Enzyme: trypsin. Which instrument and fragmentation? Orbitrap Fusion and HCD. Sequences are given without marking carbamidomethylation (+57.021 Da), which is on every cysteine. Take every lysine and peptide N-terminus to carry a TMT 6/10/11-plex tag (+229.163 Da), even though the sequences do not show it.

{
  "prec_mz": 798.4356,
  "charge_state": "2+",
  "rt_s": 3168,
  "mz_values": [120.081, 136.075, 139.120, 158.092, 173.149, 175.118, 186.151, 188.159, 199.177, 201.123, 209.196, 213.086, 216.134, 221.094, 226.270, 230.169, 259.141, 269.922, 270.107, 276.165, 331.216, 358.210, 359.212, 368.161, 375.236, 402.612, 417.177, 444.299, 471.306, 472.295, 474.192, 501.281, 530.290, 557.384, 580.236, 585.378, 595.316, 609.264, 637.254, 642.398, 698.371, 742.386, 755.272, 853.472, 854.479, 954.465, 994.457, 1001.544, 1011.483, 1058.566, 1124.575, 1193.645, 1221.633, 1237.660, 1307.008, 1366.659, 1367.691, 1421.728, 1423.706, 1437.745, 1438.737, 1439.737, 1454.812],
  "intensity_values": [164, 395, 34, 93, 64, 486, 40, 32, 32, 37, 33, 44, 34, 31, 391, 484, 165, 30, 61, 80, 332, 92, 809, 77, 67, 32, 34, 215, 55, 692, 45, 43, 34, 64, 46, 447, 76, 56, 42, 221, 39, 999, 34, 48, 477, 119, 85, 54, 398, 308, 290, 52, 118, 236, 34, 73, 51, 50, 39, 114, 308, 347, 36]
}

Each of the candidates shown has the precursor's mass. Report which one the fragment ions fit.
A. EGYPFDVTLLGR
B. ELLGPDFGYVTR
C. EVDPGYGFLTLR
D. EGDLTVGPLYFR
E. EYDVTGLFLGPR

B, namely ELLGPDFGYVTR.

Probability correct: 0.99
Identified fragments: 175.118: y1 +R; 276.165: y2 +T; 375.236: y3 +V; 595.316: y5 +GY; 742.386: y6 +F; 954.465: y8 +PD; 1011.483: y9 +G; 1124.575: y10 +L; 1237.660: y11 +L; 359.212: b1 +E; 472.295: b2 +L; 585.378: b3 +L; 642.398: b4 +G; 854.479: b6 +PD; 1001.544: b7 +F; 1058.566: b8 +G; 1221.633: b9 +Y; 158.092: y1-NH3; 259.141: y2-NH3; 358.210: y3-NH3; 994.457: y9-NH3; 331.216: a1; 444.299: a2; 557.384: a3; 201.123: int VT; 213.086: int PD; 270.107: int GPD; 368.161: int FGY; 417.177: int GPDF; 580.236: int PDFGY; 120.081: F immonium; 136.075: Y immonium; 230.169: intact tag